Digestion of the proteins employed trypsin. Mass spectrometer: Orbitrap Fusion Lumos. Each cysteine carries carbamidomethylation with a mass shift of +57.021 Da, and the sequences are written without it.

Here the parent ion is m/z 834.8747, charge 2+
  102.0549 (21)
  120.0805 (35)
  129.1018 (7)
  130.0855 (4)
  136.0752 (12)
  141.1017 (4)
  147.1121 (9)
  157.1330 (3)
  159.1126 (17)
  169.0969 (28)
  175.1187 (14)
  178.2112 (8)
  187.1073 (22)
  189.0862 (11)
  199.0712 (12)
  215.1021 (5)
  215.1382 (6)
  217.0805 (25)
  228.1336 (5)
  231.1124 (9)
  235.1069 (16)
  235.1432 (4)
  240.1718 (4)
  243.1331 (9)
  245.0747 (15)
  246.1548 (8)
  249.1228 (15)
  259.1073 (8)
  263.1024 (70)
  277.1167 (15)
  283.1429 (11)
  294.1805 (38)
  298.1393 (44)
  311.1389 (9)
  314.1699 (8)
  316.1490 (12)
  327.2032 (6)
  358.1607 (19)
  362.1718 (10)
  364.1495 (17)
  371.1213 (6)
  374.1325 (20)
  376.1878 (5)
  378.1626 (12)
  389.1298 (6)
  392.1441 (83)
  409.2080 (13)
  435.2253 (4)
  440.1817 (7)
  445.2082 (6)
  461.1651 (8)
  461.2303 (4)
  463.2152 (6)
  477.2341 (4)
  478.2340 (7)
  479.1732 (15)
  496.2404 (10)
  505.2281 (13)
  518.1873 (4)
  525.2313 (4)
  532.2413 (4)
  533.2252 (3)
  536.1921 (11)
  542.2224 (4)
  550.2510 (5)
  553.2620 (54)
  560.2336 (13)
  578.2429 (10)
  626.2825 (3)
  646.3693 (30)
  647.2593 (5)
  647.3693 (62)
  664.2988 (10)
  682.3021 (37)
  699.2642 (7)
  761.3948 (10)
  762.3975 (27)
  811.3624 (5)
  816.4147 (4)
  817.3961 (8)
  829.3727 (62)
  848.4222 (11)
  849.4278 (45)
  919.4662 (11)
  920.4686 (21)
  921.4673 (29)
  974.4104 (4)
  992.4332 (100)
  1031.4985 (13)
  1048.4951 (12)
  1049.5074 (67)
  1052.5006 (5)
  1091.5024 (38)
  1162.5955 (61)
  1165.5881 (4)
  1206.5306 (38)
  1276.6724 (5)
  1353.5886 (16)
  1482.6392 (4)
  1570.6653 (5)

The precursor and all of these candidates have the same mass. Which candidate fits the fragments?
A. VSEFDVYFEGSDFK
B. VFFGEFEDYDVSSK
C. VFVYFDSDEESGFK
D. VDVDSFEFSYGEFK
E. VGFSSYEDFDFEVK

Candidate A, VSEFDVYFEGSDFK. For the b and y ions, the match counts are 16 for A, 1 for B, 3 for C, 4 for D and 2 for E.

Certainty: high
Peaks accounted for: 102.0549 -> imm E, 120.0805 -> imm F, 129.1018 -> y1-H2O, 130.0855 -> y1-NH3, 136.0752 -> imm Y, 147.1121 -> y1, 159.1126 -> a2, 169.0969 -> b2-H2O, 187.1073 -> b2, 294.1805 -> y2, 298.1393 -> b3-H2O, 316.1490 -> b3, 362.1718 -> FDV internal, 364.1495 -> SEF internal, 374.1325 -> EFD-H2O internal, 378.1626 -> DVY internal, 389.1298 -> EGSD internal, 392.1441 -> EFD internal, 409.2080 -> y3, 435.2253 -> a4, 440.1817 -> YFE internal, 445.2082 -> b4-H2O, 463.2152 -> b4, 478.2340 -> y4-H2O, 479.1732 -> SEFD internal, 496.2404 -> y4, 525.2313 -> FDVY internal, 550.2510 -> a5, 553.2620 -> y5, 560.2336 -> b5-H2O, 578.2429 -> b5, 664.2988 -> y6-H2O, 682.3021 -> y6, 811.3624 -> y7-H2O, 829.3727 -> y7, 974.4104 -> y8-H2O, 992.4332 -> y8, 1091.5024 -> y9, 1206.5306 -> y10, 1353.5886 -> y11, 1482.6392 -> y12